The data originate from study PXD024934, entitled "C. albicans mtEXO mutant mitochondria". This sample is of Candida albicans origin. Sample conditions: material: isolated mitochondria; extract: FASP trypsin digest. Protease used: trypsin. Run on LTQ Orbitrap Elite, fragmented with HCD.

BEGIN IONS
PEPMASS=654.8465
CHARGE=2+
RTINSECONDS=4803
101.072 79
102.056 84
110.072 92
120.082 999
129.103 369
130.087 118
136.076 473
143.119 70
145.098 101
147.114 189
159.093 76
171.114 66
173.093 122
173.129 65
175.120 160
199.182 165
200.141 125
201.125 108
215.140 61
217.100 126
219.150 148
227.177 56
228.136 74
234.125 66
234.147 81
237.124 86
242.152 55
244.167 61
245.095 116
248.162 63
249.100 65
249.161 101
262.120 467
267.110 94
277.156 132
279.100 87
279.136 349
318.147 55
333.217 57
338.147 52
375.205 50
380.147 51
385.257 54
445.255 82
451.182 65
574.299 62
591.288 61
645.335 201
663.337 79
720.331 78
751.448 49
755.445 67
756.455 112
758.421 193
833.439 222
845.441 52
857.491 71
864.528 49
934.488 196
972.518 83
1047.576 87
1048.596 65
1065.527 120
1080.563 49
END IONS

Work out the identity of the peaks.
E immonium 102.056; F immonium 120.082; y1-H2O 129.103; y1-NH3 130.087; y1 147.114; a2 234.125; y2 234.147; b2-NH3 245.095; b2 262.120; y3 333.217; b3 375.205; y6 663.337; y8 833.439; y9 934.488; y10 1047.576

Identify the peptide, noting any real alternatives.
* FNLTGLNSEVSK [99%]

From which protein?
Casein kinase II subunit beta (CKB2, A0A1D8PNI6), residues 43 to 54.